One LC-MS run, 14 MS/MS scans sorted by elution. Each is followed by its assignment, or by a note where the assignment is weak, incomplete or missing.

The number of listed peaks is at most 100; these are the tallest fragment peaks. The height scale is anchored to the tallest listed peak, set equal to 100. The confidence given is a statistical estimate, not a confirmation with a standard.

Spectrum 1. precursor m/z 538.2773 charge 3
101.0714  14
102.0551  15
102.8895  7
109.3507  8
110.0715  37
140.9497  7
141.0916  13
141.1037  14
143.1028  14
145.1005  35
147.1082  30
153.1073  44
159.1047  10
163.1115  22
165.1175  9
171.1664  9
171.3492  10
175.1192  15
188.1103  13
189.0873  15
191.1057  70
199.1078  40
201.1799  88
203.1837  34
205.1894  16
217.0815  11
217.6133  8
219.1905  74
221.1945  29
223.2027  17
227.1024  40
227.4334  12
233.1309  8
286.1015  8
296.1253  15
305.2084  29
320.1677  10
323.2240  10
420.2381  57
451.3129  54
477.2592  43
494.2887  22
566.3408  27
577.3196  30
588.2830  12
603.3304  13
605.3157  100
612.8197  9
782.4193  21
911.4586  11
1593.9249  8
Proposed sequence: (itraq8)-DGQPESEDK(itraq8) (0.95)
Fragment matches: immonium Q at 101.07 | immonium E at 102.06 | b1 at 420.24 | y1 at 451.31 | b2 at 477.26 | y2 at 566.34 | a3 at 577.32 | b3-NH3 at 588.28 | b3 at 605.32 | y4 at 782.42 | y5 at 911.46

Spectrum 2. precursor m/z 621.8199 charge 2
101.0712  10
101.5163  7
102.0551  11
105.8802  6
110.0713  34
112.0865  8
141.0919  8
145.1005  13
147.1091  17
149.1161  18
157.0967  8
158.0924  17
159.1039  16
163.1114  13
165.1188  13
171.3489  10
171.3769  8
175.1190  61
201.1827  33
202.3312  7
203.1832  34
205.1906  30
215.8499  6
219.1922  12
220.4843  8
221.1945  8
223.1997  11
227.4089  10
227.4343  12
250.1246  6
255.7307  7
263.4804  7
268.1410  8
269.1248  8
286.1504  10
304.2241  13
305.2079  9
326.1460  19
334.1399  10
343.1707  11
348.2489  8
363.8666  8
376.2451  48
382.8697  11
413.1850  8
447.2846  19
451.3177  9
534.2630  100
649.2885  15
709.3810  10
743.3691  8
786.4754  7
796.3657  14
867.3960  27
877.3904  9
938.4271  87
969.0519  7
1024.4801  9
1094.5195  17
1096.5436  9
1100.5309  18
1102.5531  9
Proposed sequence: (itraq8)-AAFDSSGQR (0.80)
Fragment matches: immonium Q at 101.07 | immonium R-NH3 at 112.09 | y1-NH3 at 158.09 | y1 at 175.12 | y2-NH3 at 286.15 | internal AFD at 334.14 | y3-NH3 at 343.17 | b1 at 376.25 | b2 at 447.28 | y5 at 534.26 | y6 at 649.29 | b4 at 709.38 | y7 at 796.37 | y8 at 867.40

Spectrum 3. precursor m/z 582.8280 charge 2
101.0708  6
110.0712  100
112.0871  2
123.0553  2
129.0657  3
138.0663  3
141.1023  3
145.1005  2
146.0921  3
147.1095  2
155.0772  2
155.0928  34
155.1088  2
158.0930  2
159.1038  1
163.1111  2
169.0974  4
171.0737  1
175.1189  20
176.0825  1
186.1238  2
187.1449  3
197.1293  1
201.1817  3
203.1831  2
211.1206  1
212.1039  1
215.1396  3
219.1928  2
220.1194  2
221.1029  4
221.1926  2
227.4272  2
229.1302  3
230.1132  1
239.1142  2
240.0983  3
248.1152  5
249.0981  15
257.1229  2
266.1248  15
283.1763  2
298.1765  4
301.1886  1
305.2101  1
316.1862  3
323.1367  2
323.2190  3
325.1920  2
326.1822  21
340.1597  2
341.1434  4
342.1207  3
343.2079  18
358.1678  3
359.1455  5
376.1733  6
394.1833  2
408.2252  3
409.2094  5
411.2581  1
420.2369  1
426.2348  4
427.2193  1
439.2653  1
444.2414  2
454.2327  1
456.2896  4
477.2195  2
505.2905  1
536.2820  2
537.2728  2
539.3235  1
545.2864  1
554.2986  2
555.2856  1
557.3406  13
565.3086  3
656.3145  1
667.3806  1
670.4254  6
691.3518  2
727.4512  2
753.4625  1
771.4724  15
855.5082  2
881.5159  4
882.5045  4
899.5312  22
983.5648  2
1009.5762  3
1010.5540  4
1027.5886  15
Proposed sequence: unassigned

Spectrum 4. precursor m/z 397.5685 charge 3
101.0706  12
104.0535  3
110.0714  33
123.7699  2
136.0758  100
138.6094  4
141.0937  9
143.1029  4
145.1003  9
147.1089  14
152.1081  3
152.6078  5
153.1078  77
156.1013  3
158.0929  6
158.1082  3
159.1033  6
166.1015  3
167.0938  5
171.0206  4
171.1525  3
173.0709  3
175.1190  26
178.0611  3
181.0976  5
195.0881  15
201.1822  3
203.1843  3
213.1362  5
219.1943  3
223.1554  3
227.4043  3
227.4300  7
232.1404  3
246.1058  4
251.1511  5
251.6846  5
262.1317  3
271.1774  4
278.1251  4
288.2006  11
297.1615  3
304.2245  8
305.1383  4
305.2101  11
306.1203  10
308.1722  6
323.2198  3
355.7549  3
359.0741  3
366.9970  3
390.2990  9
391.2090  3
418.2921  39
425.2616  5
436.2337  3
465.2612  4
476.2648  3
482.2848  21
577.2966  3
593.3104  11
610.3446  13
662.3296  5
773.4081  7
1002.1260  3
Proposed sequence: (itraq8)-LYQGHLR (0.95)
Fragment matches: immonium Q at 101.07 | immonium H at 110.07 | immonium Y at 136.08 | y1-NH3 at 158.09 | internal GH-CO at 167.09 | y1 at 175.12 | internal GH at 195.09 | y3²⁺ at 213.14 | internal HL-CO at 223.16 | internal HL at 251.15 | y2-NH3 at 271.18 | y2 at 288.20 | y5-NH3²⁺ at 297.16 | internal GHL at 308.17 | a1 at 390.30 | b1 at 418.29 | y3 at 425.26 | internal QGHL at 436.23 | y4-NH3 at 465.26 | y4 at 482.28 | y5-NH3 at 593.31 | y5 at 610.34 | y6 at 773.41

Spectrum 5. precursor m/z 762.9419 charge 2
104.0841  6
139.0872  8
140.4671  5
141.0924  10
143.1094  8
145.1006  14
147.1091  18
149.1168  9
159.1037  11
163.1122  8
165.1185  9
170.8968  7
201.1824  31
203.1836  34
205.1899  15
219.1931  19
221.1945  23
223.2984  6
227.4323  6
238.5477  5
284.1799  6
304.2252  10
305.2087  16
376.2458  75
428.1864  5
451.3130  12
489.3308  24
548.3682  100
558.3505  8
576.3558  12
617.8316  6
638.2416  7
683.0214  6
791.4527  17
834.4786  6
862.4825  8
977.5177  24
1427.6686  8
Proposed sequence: (itraq8)-ALSTNADPK(itraq8) (0.95)
Fragment matches: tag ion at 305.21 | b1 at 376.25 | y1 at 451.31 | b2 at 489.33 | y2 at 548.37 | b3-H2O at 558.35 | b3 at 576.36 | b5 at 791.45 | b6 at 862.48 | b7 at 977.52

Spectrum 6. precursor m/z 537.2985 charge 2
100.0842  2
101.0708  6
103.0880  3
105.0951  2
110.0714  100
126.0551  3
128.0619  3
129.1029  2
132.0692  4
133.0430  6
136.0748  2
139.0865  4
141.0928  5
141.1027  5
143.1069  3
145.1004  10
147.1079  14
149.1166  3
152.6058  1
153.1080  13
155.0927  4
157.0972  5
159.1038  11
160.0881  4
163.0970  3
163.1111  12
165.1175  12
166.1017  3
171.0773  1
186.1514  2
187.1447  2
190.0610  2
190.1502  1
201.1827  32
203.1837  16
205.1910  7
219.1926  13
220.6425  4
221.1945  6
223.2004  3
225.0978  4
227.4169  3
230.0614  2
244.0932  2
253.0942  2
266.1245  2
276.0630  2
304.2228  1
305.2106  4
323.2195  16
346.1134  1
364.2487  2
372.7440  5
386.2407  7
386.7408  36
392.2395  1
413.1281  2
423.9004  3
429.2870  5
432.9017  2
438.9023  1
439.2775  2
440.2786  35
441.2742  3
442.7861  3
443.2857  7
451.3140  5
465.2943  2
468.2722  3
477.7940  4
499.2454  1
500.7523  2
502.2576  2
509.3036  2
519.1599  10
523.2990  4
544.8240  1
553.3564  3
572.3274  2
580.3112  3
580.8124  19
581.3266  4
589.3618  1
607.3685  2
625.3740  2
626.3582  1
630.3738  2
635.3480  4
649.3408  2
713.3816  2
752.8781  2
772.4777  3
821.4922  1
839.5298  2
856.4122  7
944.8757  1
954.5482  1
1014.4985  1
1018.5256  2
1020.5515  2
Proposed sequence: no confident match

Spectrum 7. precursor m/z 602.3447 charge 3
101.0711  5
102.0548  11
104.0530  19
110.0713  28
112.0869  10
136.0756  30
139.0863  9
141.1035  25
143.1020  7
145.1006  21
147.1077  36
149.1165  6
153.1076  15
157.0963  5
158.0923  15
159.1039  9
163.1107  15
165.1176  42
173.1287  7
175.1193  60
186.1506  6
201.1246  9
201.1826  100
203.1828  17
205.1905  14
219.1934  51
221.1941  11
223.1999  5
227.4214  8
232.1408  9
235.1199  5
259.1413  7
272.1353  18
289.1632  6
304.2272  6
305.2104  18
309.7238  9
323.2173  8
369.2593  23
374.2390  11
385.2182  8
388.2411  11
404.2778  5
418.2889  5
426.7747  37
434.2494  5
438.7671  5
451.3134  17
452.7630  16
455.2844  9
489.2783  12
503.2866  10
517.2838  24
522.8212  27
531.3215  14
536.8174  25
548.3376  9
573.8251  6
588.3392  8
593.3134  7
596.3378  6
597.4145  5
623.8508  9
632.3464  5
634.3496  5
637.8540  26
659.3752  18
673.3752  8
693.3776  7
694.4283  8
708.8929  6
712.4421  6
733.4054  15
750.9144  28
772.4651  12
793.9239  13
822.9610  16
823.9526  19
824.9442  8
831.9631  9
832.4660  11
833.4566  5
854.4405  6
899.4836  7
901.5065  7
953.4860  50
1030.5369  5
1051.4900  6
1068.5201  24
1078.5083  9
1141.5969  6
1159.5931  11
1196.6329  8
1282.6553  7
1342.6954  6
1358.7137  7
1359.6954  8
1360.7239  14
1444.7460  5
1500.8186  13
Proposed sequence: (itraq8)-K(itraq8)DGYMLSLNR (0.95)
Fragment matches: immonium M at 104.05 | immonium R-NH3 at 112.09 | immonium Y at 136.08 | y1-NH3 at 158.09 | y1 at 175.12 | y2-NH3 at 272.14 | y2 at 289.16 | b1²⁺ at 369.26 | y3-NH3 at 385.22 | b2²⁺ at 426.77 | b3²⁺ at 455.28 | y4 at 489.28 | b4²⁺ at 536.82 | prec-H2O³⁺ at 596.34 | y6 at 733.41 | y8 at 953.49 | y9-NH3 at 1051.49 | y9 at 1068.52

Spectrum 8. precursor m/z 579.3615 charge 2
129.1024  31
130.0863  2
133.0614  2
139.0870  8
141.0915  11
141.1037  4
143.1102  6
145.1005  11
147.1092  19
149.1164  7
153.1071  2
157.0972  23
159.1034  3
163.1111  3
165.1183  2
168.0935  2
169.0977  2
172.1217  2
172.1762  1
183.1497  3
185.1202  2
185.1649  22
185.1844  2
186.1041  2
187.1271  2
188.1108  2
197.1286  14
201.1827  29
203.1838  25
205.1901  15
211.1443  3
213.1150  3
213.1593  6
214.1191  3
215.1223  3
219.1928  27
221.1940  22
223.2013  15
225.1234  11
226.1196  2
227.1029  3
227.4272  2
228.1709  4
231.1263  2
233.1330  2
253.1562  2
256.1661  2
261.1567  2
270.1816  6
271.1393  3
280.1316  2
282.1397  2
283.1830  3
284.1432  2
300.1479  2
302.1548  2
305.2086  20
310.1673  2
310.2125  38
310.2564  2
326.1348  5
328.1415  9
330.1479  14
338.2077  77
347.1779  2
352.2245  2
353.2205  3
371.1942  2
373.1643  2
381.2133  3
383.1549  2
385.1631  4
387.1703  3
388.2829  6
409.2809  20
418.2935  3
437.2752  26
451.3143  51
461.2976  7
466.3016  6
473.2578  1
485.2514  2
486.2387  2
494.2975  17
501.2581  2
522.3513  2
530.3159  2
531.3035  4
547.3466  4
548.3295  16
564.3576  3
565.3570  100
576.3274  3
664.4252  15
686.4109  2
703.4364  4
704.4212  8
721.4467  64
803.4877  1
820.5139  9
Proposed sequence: no reliable match

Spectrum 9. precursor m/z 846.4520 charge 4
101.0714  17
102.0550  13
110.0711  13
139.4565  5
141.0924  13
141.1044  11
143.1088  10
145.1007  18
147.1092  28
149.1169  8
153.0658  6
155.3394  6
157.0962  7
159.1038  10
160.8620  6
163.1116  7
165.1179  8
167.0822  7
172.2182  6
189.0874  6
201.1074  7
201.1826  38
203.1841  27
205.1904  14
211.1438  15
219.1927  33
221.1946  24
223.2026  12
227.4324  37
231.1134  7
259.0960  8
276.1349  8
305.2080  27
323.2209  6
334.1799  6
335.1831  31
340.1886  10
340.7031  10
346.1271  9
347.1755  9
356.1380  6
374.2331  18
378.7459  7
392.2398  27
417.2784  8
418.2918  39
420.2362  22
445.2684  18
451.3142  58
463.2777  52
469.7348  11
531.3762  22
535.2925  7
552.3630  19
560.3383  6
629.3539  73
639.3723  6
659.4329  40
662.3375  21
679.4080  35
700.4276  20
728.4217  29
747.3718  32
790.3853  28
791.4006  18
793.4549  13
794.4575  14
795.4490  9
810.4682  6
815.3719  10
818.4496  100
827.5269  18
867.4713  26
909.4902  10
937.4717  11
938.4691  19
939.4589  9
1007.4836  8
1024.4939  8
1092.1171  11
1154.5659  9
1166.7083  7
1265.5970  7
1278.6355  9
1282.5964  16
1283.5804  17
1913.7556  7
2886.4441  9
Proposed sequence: (itraq8)-LLQPAPLEPLSHPDAGLESM(ox)VGEETK(itraq8) (0.90)
Fragment matches: immonium Q at 101.07 | immonium E at 102.06 | immonium H at 110.07 | b1 at 418.29 | y1 at 451.31 | b2 at 531.38 | y2 at 552.36 | b3 at 659.43 | b5 at 827.53 | y5 at 867.47 | b18²⁺ at 1092.12 | b8 at 1166.71 | y21²⁺ at 1278.64

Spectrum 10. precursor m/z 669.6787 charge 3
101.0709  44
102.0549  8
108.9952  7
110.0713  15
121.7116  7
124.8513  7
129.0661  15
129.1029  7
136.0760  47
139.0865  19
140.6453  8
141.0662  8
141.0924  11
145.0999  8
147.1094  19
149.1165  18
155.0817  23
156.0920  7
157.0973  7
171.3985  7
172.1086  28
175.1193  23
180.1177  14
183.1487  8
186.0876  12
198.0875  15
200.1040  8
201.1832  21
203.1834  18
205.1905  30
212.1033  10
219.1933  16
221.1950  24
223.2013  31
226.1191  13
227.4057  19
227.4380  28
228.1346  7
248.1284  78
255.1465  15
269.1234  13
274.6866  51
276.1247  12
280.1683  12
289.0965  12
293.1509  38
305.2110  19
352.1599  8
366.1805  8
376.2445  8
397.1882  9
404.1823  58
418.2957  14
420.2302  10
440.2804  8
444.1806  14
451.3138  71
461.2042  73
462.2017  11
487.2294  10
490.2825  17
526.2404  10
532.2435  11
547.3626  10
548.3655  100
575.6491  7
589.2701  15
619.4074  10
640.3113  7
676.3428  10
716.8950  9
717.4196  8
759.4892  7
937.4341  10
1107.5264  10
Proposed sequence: no peptide assigned

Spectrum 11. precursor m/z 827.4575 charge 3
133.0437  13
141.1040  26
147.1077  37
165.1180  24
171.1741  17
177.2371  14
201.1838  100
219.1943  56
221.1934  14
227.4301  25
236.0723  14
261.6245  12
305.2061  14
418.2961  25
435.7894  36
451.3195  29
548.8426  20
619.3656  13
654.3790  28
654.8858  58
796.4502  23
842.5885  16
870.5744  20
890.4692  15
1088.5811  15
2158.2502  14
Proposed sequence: unknown

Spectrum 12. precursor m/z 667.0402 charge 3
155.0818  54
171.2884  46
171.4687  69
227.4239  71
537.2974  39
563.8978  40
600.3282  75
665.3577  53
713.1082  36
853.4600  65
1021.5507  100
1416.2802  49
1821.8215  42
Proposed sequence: (itraq8)-TMAGISLPAPGVPAWAR (0.90)
Fragment matches: internal PG at 155.08 | b2 at 537.30 | y5 at 600.33 | b4 at 665.36 | y8 at 853.46 | y10 at 1021.55

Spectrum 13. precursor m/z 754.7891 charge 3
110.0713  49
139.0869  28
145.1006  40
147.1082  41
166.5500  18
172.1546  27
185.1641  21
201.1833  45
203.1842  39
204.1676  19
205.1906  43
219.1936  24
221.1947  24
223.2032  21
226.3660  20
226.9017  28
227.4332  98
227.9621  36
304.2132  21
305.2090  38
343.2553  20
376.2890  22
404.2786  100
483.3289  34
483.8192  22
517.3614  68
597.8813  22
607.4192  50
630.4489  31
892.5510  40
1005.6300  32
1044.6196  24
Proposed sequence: (itraq8)-VIIVDAENVLVADK(itraq8)R (0.90)
Fragment matches: y2²⁺ at 304.21 | tag ion at 305.21 | a1 at 376.29 | b1 at 404.28 | b2 at 517.36 | y2 at 607.42 | b3 at 630.45 | y5 at 892.55 | y6 at 1005.63 | b7 at 1044.62

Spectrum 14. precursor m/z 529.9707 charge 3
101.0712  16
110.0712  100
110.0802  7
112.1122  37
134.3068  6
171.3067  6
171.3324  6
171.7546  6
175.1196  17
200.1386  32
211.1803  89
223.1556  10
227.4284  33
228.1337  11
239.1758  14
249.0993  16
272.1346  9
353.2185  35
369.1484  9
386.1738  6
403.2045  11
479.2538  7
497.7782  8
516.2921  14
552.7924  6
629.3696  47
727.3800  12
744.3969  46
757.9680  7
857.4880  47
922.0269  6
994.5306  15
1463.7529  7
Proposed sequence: not identified

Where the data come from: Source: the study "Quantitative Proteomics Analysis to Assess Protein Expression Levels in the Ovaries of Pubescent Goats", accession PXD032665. Taxonomy: Capra hircus. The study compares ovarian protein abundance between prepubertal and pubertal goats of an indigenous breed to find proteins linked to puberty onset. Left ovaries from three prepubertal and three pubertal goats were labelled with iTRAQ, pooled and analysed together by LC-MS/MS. Conditions of this sample: strain: Anhui white goat; material: ovary; itraq mix: prepubertal and pubertal ovaries. The sample was digested using trypsin. Analysis was carried out on Q Exactive HF.